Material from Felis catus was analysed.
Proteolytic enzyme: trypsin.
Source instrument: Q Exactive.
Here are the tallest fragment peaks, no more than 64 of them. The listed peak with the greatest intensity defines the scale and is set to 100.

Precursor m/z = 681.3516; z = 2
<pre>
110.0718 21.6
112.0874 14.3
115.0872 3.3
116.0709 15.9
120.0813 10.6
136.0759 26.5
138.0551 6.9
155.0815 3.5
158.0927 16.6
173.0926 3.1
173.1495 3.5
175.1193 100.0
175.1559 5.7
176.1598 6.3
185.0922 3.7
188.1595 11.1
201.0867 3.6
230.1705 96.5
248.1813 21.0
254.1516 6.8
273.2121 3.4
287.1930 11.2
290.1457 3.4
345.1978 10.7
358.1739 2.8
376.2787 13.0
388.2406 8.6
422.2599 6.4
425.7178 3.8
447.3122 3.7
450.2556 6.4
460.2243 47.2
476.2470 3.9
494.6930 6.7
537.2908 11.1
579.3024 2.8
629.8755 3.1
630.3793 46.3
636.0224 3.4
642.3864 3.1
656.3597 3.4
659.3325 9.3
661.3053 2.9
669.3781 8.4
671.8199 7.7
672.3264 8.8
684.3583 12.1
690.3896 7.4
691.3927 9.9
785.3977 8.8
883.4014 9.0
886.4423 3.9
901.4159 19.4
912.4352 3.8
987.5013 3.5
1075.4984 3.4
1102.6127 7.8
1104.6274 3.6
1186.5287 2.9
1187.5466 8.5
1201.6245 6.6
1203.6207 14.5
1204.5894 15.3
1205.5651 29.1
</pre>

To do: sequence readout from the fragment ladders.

Neutral mass 1360.689 Da (precursor m/z 681.3516, 2+).

y series, read from the C-terminus, beginning at water plus a proton (19.018):
y1 175.1193: +156.1015 = R
y? 476.2470: +301.1277 = a gap, left open
y? 912.4352: +436.1882 = a gap, left open
y? 1075.4984: +163.0632 = Y
Step from the last y ion to MH+: 286.20 = G with the terminal +229.16

For the b series, read from the N-terminus and start from a proton (1.007):
b1 287.1930: +286.1857 = G with the terminal +229.16
b2 450.2556: +163.0626 = Y
b3 537.2908: +87.0352 = S
b4 684.3583: +147.0675 = F
b5 785.3977: +101.0394 = T
b6 886.4423: +101.0446 = T
b7 987.5013: +101.0590 = T
Remainder from the last b ion to MH+ minus water: 356.18 = a gap, left open

From b 987.5013, y 175.1193 and the neutral mass: 200.08 = maybe A + E; order not shown

Partial sequence: (tmt)-GYSFTTT{200.08}R.

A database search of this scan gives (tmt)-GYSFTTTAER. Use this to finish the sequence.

- AE: calculated 200.080, observed 200.08
The peptide's calculated mass is 1360.683 Da.

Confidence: 0.99
Peak assignments: immonium R-NH3 (112.0874) | immonium F (120.0813) | immonium Y (136.0759) | y1-NH3+ (158.0927) | y1+ (175.1193) | cleaved tag (230.1705) | b1+ (287.1930) | y3-NH3+ (358.1739) | a2+ (422.2599) | b2+ (450.2556) | y4+ (476.2470) | b3+ (537.2908) | a4+ (656.3597) | y6-NH3+ (661.3053) | b4+ (684.3583) | b5+ (785.3977) | b6+ (886.4423) | y8+ (912.4352) | b7+ (987.5013) | y9+ (1075.4984)